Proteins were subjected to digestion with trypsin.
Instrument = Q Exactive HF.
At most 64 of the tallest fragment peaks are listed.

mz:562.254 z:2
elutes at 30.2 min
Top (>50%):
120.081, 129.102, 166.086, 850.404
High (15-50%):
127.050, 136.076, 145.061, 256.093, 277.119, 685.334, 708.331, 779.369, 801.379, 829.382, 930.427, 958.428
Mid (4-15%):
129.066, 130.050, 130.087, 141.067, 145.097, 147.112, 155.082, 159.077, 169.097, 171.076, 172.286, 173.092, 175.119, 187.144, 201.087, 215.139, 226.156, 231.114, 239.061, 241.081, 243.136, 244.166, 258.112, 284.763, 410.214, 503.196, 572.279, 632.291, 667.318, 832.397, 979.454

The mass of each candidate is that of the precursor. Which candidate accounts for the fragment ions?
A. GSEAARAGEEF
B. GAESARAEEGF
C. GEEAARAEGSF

Candidate A.

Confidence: firm, 99%
Ions assigned: imm(F) at 120.081; y1 at 166.086; y8 at 850.404; y7 at 779.369; b3-H2O at 256.093; b2-H2O at 127.050; y2-H2O at 277.119; b2 at 145.061; a10 at 930.427; b9 at 829.382; b10 at 958.428; y6 at 708.331; y9 at 979.454; EA internal at 201.087; b6 at 572.279; EA-CO internal at 173.092; y8-H2O at 832.397; AG internal at 129.066